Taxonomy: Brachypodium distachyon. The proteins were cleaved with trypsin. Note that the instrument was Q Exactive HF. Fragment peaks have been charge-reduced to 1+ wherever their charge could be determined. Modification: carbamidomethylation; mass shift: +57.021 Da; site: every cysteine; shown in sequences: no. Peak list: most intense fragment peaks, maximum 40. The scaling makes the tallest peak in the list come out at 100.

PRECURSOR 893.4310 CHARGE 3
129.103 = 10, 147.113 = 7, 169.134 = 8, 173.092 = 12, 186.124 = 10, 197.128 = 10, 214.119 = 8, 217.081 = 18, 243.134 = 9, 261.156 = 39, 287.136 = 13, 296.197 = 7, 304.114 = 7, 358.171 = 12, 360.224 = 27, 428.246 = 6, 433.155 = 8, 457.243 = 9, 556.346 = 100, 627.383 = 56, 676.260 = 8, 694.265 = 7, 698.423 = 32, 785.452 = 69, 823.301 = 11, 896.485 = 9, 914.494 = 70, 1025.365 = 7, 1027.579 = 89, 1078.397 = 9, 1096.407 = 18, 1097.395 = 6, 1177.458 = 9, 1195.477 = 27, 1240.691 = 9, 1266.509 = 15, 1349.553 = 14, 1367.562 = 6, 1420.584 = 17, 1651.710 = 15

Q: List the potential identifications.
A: {"TDSEGGFESDAVATANVLESAAPVVGGK": 0.99}

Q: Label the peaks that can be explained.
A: y6 (556.346); y11 (1027.579); y10 (914.494); y9 (785.452); y7 (627.383); y3 (261.156); y8 (698.423); b12 (1195.477); y4 (360.224); b2 (217.081); b11 (1096.407); b15-H2O (1420.584); b17 (1651.710); b13 (1266.509); b14-H2O (1349.553); internal TAN (287.136); internal AT (173.092); internal ATAN (358.171); internal PV (197.128); y2-H2O (186.124); y1-H2O (129.103); b12-H2O (1177.458); b11-H2O (1078.397); y10-H2O (896.485); internal LE (243.134); y13 (1240.691); internal NV (214.119); b4 (433.155); internal PV-CO (169.134); b7-H2O (676.260); y1 (147.113); b7 (694.265); internal PVV (296.197); b10 (1025.365); b3 (304.114); b14 (1367.562)

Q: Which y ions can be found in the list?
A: y1, y3, y4, y6, y7, y8, y9, y10, y11 and y13.

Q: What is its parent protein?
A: 23 kDa subunit of oxygen evolving system of photosystem II (LOC100827919, I1H3Y8), residues 164 to 191.

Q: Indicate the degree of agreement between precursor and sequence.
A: Against the calculated m/z of 893.4312, the error is -0.3 ppm.